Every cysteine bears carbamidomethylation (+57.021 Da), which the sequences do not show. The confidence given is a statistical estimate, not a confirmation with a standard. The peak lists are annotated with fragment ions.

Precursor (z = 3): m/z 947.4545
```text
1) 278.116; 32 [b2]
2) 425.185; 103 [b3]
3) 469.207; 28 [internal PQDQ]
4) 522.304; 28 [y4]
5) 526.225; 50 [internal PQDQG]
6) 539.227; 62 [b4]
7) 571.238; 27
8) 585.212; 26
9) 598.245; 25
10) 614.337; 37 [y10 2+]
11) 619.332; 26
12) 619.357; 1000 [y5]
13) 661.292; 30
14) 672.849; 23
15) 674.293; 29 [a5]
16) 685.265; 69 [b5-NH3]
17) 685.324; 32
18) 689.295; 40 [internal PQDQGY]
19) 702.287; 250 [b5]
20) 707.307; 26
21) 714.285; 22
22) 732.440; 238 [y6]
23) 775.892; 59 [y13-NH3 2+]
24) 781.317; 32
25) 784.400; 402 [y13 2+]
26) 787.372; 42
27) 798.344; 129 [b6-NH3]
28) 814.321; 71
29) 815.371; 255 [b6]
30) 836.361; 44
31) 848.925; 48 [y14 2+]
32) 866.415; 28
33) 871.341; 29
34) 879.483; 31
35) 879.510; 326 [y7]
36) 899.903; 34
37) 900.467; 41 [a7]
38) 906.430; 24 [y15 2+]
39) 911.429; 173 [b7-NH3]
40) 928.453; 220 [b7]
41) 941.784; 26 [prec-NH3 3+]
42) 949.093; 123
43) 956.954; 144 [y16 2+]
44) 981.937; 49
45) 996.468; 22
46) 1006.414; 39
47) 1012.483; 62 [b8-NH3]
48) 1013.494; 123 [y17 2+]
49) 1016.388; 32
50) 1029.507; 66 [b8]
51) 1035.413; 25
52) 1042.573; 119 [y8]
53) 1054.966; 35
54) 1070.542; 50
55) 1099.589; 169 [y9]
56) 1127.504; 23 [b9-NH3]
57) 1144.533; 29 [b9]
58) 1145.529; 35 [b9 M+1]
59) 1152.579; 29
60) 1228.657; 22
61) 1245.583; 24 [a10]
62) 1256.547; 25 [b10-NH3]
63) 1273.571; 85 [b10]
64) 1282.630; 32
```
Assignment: NYFNYLLTDEPQDQGYFIPFVTR
Conf.: 99%
Formula: C134H186N30O39
Calculated mass: 2839.3493 Da
Precursor error: -2.7 ppm
Bonds covered: 16 of 22
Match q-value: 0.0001
From protein: Carboxypeptidase (XAT740_LOCUS33273, A0A815JX05)
Measured neutral mass: 2839.342 Da

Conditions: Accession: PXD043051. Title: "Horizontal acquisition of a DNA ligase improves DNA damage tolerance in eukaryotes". Sample from Adineta vaga. Conditions of this sample: material: whole animal soluble protein extract. The proteins underwent trypsin digestion. Which instrument? timsTOF Pro.